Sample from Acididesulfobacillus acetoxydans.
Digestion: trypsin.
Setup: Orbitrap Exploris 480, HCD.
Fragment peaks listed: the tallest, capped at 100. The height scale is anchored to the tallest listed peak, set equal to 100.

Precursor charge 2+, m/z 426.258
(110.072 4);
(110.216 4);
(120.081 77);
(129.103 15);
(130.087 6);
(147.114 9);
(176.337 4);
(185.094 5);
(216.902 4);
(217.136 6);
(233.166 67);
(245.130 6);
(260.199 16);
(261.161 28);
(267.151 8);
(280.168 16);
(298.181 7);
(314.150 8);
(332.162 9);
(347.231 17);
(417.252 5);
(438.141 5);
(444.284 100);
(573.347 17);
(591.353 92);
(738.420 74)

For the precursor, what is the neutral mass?
Neutral mass = 2 × (m/z − 1.00728) = 850.501 Da.

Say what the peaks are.
147.11 = y1; 260.20 = y2; 347.23 = y3; 444.28 = y4; 591.35 = y5; 738.42 = y6; 261.16 = b2; 129.10 = y1-18; 130.09 = y1-17; 573.35 = y5-18; 233.17 = a2; 417.25 = p-18^2; 185.09 = internal PS; 217.14 = internal FP-28; 245.13 = internal FP; 280.17 = internal PSL-18; 298.18 = internal PSL; 314.15 = internal FPS-18; 332.16 = internal FPS; 120.08 = immonium F

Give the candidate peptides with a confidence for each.
1) IFFPSLK, 0.99